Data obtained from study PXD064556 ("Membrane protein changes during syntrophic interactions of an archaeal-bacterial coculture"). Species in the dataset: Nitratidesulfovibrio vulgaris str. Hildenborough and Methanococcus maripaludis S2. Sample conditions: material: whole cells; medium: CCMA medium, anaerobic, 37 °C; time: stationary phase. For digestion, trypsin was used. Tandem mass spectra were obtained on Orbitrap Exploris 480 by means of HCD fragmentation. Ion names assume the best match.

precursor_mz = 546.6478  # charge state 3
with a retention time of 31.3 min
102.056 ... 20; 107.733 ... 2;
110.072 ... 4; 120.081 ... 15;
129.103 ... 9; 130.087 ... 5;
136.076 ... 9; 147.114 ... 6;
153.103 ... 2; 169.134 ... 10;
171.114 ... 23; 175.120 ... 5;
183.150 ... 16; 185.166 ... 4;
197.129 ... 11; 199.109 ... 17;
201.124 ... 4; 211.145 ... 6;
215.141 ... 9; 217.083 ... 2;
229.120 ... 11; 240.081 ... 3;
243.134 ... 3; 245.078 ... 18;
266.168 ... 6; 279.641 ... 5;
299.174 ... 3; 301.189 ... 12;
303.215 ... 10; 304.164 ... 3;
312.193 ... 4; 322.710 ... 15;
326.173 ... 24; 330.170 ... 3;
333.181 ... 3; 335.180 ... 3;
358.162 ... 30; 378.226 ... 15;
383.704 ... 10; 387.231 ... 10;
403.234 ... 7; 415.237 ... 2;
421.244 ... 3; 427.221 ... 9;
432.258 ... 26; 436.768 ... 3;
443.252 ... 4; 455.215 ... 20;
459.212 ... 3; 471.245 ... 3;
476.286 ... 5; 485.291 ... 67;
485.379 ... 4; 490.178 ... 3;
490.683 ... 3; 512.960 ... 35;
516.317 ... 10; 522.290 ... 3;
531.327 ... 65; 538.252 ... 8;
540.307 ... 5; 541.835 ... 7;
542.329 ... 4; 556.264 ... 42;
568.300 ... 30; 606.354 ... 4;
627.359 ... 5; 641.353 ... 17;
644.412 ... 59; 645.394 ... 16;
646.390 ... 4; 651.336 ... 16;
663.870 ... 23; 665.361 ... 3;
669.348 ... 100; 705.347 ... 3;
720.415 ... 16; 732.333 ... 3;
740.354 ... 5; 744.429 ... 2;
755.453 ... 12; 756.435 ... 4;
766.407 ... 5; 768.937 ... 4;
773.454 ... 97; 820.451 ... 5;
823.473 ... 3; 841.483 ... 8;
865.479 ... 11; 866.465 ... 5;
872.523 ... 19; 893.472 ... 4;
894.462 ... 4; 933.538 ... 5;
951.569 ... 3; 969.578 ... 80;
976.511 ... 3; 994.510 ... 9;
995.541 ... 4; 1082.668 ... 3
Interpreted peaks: {"147.11": "y1 +K", "303.22": "y2 +R", "432.26": "y3 +E", "531.33": "y4 +V", "266.17": "y4^2+", "644.41": "y5 +I", "322.71": "y5^2+", "773.45": "y6 +E", "387.23": "y6^2+", "872.52": "y7 +V", "436.77": "y7^2+", "969.58": "y8 +P", "485.29": "y8^2+", "1082.67": "y9 +I", "541.84": "y9^2+", "606.35": "y10^2+ +E", "663.87": "y11^2+ +D", "720.42": "y12^2+ +I", "768.94": "y13^2+ +P", "512.96": "y13^3+", "199.11": "b2 +TP", "312.19": "b3 +I", "427.22": "b4 +D", "556.26": "b5 +E", "669.35": "b6 +I", "766.41": "b7 +P", "865.48": "b8 +V", "994.51": "b9 +E", "129.10": "y1-18", "130.09": "y1-17", "756.44": "y6-17", "378.23": "y6-18^2+", "951.57": "y8-18", "476.29": "y8-18^2+", "538.25": "b5-18", "651.34": "b6-18", "976.51": "b9-18", "171.11": "a2", "641.35": "a6", "169.13": "int(PV-28)", "183.15": "int(PI-28)", "197.13": "int(PV)", "201.12": "int(ID-28)", "211.15": "int(PI)", "215.14": "int(EI-28)", "217.08": "int(DE-28)", "229.12": "int(ID)", "243.13": "int(EI)", "245.08": "int(DE)", "326.17": "int(PID)", "358.16": "int(IDE)", "455.22": "int(PIDE)", "471.25": "int(IDEI)", "568.30": "int(PIDEI)", "102.06": "E immonium"}
Candidates, best first:
1. TPIDEIPVEIVERK	99%
PTMs: none
Elemental formula: C73H124N18O24
Theoretical neutral mass: 1636.9036 Da
Backbone bonds with an ion: 13 of 13
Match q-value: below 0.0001
From protein: S-adenosylmethionine synthase (mat, P0CW63)
Protein positions: 12-25
Protein's organism: Methanococcus maripaludis